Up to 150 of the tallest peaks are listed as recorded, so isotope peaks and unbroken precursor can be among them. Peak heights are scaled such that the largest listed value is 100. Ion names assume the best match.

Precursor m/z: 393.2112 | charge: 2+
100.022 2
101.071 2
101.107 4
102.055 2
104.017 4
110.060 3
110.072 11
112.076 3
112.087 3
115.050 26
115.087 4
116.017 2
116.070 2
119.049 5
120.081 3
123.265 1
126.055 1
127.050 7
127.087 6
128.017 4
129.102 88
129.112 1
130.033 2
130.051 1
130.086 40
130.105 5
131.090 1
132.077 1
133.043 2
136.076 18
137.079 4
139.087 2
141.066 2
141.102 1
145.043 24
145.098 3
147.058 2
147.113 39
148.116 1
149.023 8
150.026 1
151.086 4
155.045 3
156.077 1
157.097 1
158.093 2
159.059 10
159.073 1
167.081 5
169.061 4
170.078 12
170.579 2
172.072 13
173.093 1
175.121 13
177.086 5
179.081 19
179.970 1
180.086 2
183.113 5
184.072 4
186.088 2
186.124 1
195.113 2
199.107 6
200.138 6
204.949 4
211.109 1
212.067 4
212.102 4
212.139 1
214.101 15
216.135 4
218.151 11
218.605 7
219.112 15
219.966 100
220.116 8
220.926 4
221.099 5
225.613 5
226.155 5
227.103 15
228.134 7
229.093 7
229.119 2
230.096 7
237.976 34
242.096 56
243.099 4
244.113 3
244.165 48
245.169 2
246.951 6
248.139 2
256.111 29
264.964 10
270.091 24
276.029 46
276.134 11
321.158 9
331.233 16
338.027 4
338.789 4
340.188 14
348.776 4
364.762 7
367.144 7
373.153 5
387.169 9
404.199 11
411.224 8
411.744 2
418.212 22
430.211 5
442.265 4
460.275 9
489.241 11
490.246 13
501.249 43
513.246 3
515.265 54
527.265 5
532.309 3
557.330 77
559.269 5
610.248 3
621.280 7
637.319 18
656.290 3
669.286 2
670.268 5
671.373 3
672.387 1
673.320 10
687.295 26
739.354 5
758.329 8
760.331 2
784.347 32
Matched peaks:
| m/z | ion |
|---|---|
| 101.107 | imm(K) |
| 102.055 | imm(E) |
| 115.050 | b2 |
| 129.102 | y1-H2O |
| 130.086 | y1-NH3 |
| 131.090 | y1-NH3 13C |
| 147.113 | y1 |
| 148.116 | y1 13C |
| 200.138 | y2-H2O |
| 212.067 | b3-NH3 |
| 218.151 | y2 |
| 229.093 | b3 |
| 331.233 | y3 |
| 442.265 | y4-H2O |
| 460.275 | y4 |
| 557.330 | y5 |
| 671.373 | y6 |
Likeliest peptide: GGNPELAK
Match confidence: 99%
PTMs: none | Calculated mass: 784.4079 Da | Cleavages seen: 6 of 7 | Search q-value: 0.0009 | Order not fixed by the main ion series: none

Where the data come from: Digestion was done with trypsin. The instrument used was Orbitrap Fusion. Note that fragments of known charge are reported as if singly charged.